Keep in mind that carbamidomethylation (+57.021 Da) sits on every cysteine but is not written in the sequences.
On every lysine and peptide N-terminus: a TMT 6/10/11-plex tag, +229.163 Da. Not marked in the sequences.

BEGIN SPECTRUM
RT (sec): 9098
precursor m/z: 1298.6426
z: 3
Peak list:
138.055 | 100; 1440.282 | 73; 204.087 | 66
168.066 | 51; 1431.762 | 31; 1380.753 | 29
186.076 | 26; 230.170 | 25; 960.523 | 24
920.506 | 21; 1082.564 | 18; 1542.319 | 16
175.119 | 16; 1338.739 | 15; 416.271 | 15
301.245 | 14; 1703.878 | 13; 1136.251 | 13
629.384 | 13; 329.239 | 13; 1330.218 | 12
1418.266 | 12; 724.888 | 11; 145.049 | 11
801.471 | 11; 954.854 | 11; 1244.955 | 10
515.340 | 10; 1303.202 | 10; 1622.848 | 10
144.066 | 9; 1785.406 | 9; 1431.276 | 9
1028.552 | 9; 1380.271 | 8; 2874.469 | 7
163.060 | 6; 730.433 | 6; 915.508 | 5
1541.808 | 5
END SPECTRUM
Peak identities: {"HexNAc fragment": 138.055, "Y1 2+": 1440.282, "HexNAc": 204.087, "HexNAc-2H2O": 168.066, "HexNAc-H2O": 186.076, "tag ion": 230.170, "Y1 3+": 960.523, "Y2 2+ isotope": 1542.319, "y1": 175.119, "Y0 2+": 1338.739, "b2": 416.271, "a1": 301.245, "Y4 2+": 1703.878, "Y4 3+": 1136.251, "b4": 629.384, "b1": 329.239, "y12 2+": 724.888, "b6": 801.471, "b3": 515.340, "Y3 2+": 1622.848, "HexNAc fragment": 144.066, "b5": 730.433, "b7": 915.508, "Y2 2+": 1541.808}
What it could be:
* VSVNTAN[+1216.4229]VTLGPQLMEVTVYRR at M+1	strong
PTMs: an N-glycan of composition HexNAc2Hex5 on N7 | Explained intensity: 72% | Cleavages seen: 9 of 21 | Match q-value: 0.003 | Protein: Transmembrane glycoprotein NMB (GPNMB, Q14956) | Protein's organism: Homo sapiens | Precursor neutral mass: 3892.906 Da (M+1 peak)

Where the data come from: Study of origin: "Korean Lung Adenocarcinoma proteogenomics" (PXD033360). Species sampled: Homo sapiens. Recorded for this sample: material: lung tissue; clinical group: never-smoker lung adenocarcinoma without EGFR or ALK alteration; extract: tryptic peptides, high-pH reversed-phase fraction, global proteome; fraction: 5. Proteolytic enzyme: trypsin. Instrument: Q Exactive, HCD.